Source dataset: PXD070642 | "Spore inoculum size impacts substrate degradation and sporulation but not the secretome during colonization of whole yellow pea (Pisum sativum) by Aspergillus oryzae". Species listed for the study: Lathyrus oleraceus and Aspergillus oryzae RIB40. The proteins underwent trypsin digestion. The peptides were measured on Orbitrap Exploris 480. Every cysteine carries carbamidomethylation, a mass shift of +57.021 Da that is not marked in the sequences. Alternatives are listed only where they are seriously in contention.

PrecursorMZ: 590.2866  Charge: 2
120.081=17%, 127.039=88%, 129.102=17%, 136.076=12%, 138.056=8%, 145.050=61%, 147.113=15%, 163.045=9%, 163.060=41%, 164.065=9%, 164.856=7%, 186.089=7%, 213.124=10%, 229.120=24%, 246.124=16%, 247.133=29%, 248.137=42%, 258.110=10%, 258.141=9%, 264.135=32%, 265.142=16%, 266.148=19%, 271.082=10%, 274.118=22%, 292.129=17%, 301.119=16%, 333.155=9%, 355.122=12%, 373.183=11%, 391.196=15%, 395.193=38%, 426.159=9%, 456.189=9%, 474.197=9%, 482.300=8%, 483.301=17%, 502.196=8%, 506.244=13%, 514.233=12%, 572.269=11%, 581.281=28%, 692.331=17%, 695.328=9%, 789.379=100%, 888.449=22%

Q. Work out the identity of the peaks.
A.
| m/z | ion |
|---|---|
| 147.11 | y1 +K |
| 506.24 | y4 +TEE |
| 692.33 | y5 +W |
| 789.38 | y6 +P |
| 395.19 | y6^2 |
| 888.45 | y7 +V |
| 292.13 | b2 +QY |
| 391.20 | b3 +V |
| 129.10 | y1-H2O |
| 258.14 | y2-H2O |
| 274.12 | b2-H2O |
| 373.18 | b3-H2O |
| 264.14 | a2 |
| 581.28 | parent-H2O^2 |
| 514.23 | internal PWTE |
| 136.08 | Y immonium |

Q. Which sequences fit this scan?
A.
1) QYVPWTEEK (prob. 0.99)

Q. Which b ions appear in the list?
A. b2 and b3.

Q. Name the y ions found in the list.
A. y1, y4, y5, y6 and y7.

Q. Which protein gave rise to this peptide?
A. Thioredoxin peroxidase (AO090012000676, Q2UCA3, Aspergillus oryzae), residues 16 to 24.

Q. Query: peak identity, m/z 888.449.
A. The ion at m/z 888.449 is y7, corresponding to the last 7 residues (VPWTEEK), charge 1+.